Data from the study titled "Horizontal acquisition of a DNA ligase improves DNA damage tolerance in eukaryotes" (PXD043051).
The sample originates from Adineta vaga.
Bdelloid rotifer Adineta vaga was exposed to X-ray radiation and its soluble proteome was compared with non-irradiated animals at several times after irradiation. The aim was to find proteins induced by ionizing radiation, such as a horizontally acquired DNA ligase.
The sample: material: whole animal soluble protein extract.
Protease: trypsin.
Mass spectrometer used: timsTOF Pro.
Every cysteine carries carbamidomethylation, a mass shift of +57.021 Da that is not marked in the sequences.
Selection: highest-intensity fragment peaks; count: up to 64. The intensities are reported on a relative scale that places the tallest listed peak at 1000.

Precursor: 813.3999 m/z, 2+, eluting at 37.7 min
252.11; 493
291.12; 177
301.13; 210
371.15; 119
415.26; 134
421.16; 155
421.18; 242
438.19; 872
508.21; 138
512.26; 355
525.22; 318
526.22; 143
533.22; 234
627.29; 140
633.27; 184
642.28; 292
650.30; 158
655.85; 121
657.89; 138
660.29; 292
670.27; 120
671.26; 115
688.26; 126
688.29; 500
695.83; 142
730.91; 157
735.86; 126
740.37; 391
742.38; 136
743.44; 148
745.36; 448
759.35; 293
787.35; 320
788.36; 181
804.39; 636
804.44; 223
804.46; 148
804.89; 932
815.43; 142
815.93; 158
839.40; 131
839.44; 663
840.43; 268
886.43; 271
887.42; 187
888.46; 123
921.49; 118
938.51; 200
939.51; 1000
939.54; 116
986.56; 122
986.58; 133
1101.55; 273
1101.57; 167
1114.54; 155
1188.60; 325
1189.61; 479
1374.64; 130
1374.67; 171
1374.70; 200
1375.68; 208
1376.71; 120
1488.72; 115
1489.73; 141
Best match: HNWSYVVIDEAHR 99%
Modifications: none
Elemental formula: C73H104N22O21
Precursor error: +6.5 ppm
Share of listed intensity explained: 54%
Bonds covered: 9 of 12
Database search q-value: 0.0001
Measured neutral mass: 1624.785 Da
Ion assignments: 512.26 y4, 627.29 y5, 740.37 y6, 839.44 y7, 938.51 y8, 1101.57 y9, 1188.60 y10, 1374.67 y11, 1488.72 y12, 252.11 b2, 438.19 b3, 525.22 b4, 688.29 b5, 787.35 b6, 886.43 b7, 1114.54 b9, 921.49 y8-NH3, 735.86 y12-H2O++, 421.16 b3-NH3, 670.27 b5-H2O, 671.26 b5-NH3, 660.29 a5, 759.35 a6, 804.39 p-H2O++, 804.89 p-NH3++, 301.13 internal-NW, 1375.68 y11 isotope, 1489.73 y12 isotope